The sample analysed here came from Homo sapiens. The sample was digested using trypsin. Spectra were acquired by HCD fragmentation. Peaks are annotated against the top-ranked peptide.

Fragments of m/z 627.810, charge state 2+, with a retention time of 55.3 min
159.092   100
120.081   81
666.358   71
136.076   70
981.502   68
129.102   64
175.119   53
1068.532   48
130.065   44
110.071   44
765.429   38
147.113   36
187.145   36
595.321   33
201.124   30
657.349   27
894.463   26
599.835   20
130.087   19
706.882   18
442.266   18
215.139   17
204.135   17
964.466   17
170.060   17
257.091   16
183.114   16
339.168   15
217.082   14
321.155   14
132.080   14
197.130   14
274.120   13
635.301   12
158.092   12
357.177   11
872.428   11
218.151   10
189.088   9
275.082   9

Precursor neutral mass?
The neutral mass is 1253.605 Da, from (m/z − 1.00728) × 2.

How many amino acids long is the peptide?
11 residues in total.

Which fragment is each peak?
y1 at 175.119, y5 at 595.321, y6 at 666.358, y7 at 765.429, y8 at 894.463, y9 at 981.502, y10 at 1068.532, b2 at 274.120, y1-NH3 at 158.092, y2-NH3 at 321.155, y9-NH3 at 964.466, internal-SL-H2O at 183.114, internal-SE-CO at 189.088, internal-SL at 201.124, internal-SE at 217.082, internal-EVAG at 357.177, imm. Y at 136.076, imm. W at 159.092

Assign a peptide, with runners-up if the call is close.
1) WSSEVAGSLYR (almost certain)

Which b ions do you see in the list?
b2.